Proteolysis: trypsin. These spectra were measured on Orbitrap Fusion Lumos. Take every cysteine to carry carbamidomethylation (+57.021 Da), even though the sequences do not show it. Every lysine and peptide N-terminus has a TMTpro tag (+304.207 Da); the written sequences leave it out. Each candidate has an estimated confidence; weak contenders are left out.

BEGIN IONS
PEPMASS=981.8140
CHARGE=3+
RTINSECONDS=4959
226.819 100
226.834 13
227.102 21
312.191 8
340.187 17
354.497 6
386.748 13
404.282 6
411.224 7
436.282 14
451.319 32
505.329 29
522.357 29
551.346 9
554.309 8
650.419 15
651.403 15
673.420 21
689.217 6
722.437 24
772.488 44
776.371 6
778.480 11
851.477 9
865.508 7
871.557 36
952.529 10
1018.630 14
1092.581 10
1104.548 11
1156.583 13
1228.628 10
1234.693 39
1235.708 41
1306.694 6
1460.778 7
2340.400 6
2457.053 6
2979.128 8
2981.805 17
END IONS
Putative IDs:
- VFVQSANGNEETQMSQIENMINR: strong
Mods: only the fixed ones
Elemental formula: C116[13C]7H200N34[15N]2O43S2
Mass error: +0.5 ppm
Matched intensity: 9%
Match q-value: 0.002
Precursor neutral mass: 2942.420 Da
Stretches of unproven order: A6-M14, S15-I17, E18-R23
Identified fragments:
404.282,b(1)
551.346,b(2)
650.419,b(3)
776.371,y(6)
778.480,b(4)
865.508,b(5)
1104.548,y(9)